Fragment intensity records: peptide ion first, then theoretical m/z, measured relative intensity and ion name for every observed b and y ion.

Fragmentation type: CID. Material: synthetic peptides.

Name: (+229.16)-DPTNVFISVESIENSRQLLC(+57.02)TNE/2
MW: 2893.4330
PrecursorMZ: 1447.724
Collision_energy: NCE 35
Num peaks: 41
523.182 3 y4+
543.298 7 b3+
636.266 1 y5+
657.341 38 b4+
738.859 2 y12++
749.350 1 y6+
756.409 66 b5+
782.375 3 y13++
877.408 1 y7+
903.477 87 b6+
939.947 1 y16++
996.489 2 y17++
1009.523 11 b16++
1016.561 83 b7+
1033.510 11 y8+
1070.023 4 y18++
1073.552 14 b17++
1103.593 31 b8+
1120.542 23 y9+
1130.095 31 b18++
1186.637 55 b19++
1202.662 17 b9+
1227.103 3 y21++
1234.584 46 y10+
1266.652 29 b20++
1275.629 7 y22++
1317.176 11 b21++
1331.704 54 b10+
1363.627 40 y11+
1374.197 77 b22++
1418.736 11 b11+
1476.711 9 y12+
1531.821 5 b12+
1563.743 66 y13+
1660.863 24 b13+
1692.786 45 y14+
1774.906 15 b14+
1791.854 23 y15+
1861.938 25 b15+
1878.886 100 y16+
1991.970 32 y17+

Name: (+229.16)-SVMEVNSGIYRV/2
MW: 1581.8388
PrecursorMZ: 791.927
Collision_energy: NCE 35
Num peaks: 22
274.187 1 y2+
317.202 25 b1+
416.271 28 b2+
437.251 5 y3+
547.311 30 b3+
550.335 4 y4+
607.356 11 y5+
633.829 5 y11++
676.354 74 b4+
694.388 16 y6+
733.387 100 b11++
775.422 37 b5+
808.431 24 y7+
889.465 18 b6+
907.500 54 y8+
976.497 11 b7+
1033.519 29 b8+
1036.542 25 y9+
1146.603 26 b9+
1167.583 43 y10+
1266.651 20 y11+
1309.666 8 b10+

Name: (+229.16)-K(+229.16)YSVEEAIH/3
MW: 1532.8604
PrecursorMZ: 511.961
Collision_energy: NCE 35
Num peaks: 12
156.077 11 y1+
269.161 2 y2+
340.198 1 y3+
419.265 1 b3++
468.800 2 b4++
469.241 2 y4+
533.321 7 b5++
597.842 25 b6++
598.283 19 y5+
633.361 100 b7++
689.903 93 b8++
1265.714 1 b7+

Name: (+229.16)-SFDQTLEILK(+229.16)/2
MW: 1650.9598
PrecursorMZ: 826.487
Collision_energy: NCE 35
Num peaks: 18
317.202 6 b1+
376.276 26 y1+
464.271 5 b2+
489.360 23 y2+
579.298 100 b3+
602.444 27 y3+
707.356 13 b4+
731.486 22 y4+
808.404 18 b5+
844.570 15 y5+
921.488 15 b6+
945.618 18 y6+
1050.531 44 b7+
1073.677 62 y7+
1163.615 28 b8+
1188.704 10 y8+
1276.699 20 b9+
1335.772 7 y9+

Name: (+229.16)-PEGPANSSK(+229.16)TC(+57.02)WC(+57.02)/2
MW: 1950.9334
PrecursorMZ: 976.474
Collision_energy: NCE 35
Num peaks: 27
365.128 3 y2+
456.266 64 b2+
513.287 17 b3+
579.268 1 y7++
610.340 5 b4+
663.875 42 b9++
671.808 2 y9++
681.377 14 b5+
714.398 34 b10++
720.334 4 y10++
748.845 26 y11++
794.414 92 b11++
795.420 35 b6+
813.366 4 y12++
882.452 15 b7+
887.453 100 b12++
969.484 2 b8+
983.464 7 y5+
1070.496 17 y6+
1157.528 25 y7+
1271.571 24 y8+
1326.742 9 b9+
1342.608 4 y9+
1427.789 3 b10+
1439.661 25 y10+
1496.682 78 y11+
1625.725 5 y12+

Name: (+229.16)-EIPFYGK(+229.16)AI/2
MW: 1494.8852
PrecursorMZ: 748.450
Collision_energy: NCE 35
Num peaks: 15
359.213 48 b1+
472.297 50 b2+
512.805 2 y7++
560.397 3 y3+
569.350 5 b3+
617.418 15 y4+
647.384 23 b7++
682.903 39 b8++
716.418 18 b4+
780.482 8 y5+
879.481 5 b5+
927.550 4 y6+
936.503 2 b6+
1024.603 100 y7+
1137.687 13 y8+

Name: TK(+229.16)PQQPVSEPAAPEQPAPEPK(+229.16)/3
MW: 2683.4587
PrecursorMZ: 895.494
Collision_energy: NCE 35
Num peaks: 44
350.216 2 y4++
376.276 9 y1+
385.734 8 y5++
434.260 9 y6++
459.313 17 b2+
473.328 26 y2+
498.290 2 y7++
504.806 8 b7++
556.366 6 b3+
602.371 8 y3+
611.337 75 y9++
612.843 17 b9++
646.856 30 y10++
661.369 4 b10++
682.375 6 y11++
696.888 17 b11++
699.424 32 y4+
730.901 28 y12++
732.406 100 b12++
770.461 11 y5+
780.933 6 b13++
795.422 9 y13++
812.483 25 b5+
838.938 15 y14++
845.454 23 b14++
867.514 89 y6+
909.536 30 b6+
936.999 13 y16++
958.010 8 b16++
993.528 45 b17++
995.572 4 y7+
1001.028 6 y17++
1008.604 6 b7+
1095.636 6 b8+
1106.576 11 b19++
1113.584 9 y19++
1221.668 47 y9+
1224.679 23 b9+
1292.705 4 y10+
1392.768 4 b11+
1460.795 11 y12+
1463.806 36 b12+
1589.837 2 y13+
1817.959 2 b15+

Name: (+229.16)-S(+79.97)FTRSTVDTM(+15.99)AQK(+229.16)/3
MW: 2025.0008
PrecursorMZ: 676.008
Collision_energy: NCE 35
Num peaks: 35
288.189 1 y3++
361.707 5 y4++
376.276 28 y1+
397.169 12 b1+
401.197 10 b4++
412.231 3 y5++
444.713 6 b5++
469.744 2 y6++
495.236 11 b6++
504.334 36 y2+
519.279 2 y7++
544.237 21 b2+
544.771 11 b7++
569.802 3 y8++
575.371 53 y3+
602.284 100 b8++
613.318 24 y9++
645.285 18 b3+
652.808 19 b9++
691.369 8 y10++
722.407 11 y4+
726.326 21 b10++
741.893 8 y11++
761.844 17 b11++
801.386 2 b4+
815.427 32 y12++
823.455 80 y5+
825.873 20 b12++
888.418 3 b5+
938.481 18 y6+
1037.550 4 y7+
1088.534 4 b7+
1138.598 2 y8+
1203.561 3 b8+
1225.630 4 y9+

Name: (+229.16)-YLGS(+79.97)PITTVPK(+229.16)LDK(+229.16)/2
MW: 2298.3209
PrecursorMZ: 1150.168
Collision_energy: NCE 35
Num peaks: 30
376.276 23 y1+
393.234 11 b1+
491.303 5 y2+
506.318 15 b2+
563.339 8 b3+
604.387 4 y3+
680.434 3 y8++
730.337 5 b4+
785.503 6 y10++
848.478 11 b11++
869.002 2 y11++
905.020 13 b12++
940.474 10 b6+
954.055 10 y13++
961.645 21 y4+
962.534 38 b13++
1041.522 3 b7+
1058.697 100 y5+
1157.766 8 y6+
1241.638 5 b9+
1258.813 18 y7+
1338.691 1 b10+
1359.861 21 y8+
1472.945 2 y9+
1569.998 95 y10+
1695.949 7 b11+
1794.018 1 y12+
1809.033 6 b12+
1907.102 2 y13+
1924.060 12 b13+

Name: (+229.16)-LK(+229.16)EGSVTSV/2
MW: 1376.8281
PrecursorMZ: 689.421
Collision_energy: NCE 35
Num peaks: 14
306.166 1 y3+
343.254 5 b1+
443.792 8 b4++
487.308 60 b5++
536.842 68 b6++
587.366 100 b7++
630.882 66 b8++
700.512 5 b2+
829.555 5 b3+
886.576 4 b4+
973.608 8 b5+
1035.588 13 y8+
1072.677 12 b6+
1173.724 3 b7+